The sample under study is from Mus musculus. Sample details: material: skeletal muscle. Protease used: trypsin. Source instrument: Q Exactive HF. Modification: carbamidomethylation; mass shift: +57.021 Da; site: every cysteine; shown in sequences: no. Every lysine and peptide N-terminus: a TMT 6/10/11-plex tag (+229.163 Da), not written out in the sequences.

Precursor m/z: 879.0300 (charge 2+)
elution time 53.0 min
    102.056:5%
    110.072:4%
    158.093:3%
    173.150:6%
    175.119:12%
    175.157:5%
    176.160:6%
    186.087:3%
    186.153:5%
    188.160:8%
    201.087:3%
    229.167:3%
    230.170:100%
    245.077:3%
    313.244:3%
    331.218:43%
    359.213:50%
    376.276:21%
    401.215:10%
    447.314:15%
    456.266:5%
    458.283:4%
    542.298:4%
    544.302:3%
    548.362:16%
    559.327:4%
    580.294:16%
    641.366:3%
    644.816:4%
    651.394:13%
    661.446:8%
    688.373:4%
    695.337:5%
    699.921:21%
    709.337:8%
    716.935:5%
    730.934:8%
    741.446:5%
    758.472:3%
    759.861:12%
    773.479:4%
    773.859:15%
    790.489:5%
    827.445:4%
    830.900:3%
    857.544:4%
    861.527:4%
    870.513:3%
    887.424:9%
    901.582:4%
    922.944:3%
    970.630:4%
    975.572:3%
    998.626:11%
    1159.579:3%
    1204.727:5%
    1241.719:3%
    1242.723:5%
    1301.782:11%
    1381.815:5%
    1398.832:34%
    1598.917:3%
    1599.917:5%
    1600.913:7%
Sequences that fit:
1. EPPSFLVKPER	90%
Modifications: only the fixed ones
Chemical formula: C76[13C]8H135N17[15N]2O21
Theoretical neutral mass: 1756.0289 Da
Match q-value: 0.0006
From protein: Titin (Ttn, A2ASS6)
Residues: 6216-6226
Labelled peaks:
230.170,tag ion
359.213,b1
331.218,a1
1398.832,y10
699.921,y10^2
651.394,y9^2
175.119,y1
1301.782,y9
401.215,y3
102.056,E immonium
456.266,b2
1381.815,y10-NH3
741.446,y4-NH3
1204.727,y8
970.630,y6
542.298,internal-PPSFL
857.544,y5
641.366,internal-PPSFLV
758.472,y4
158.093,y1-NH3
870.513,p-NH3^2
Looks chimeric with: EVTERAEDEEEINAELTAK, charge 3, m/z 878.79; its peaks: y1 376.276, y2 447.314, b2 458.283, y3 548.362, b3 559.327, y4 661.446, b4 688.373, y5 790.489, y6 861.527, y7 975.572, b8 1159.579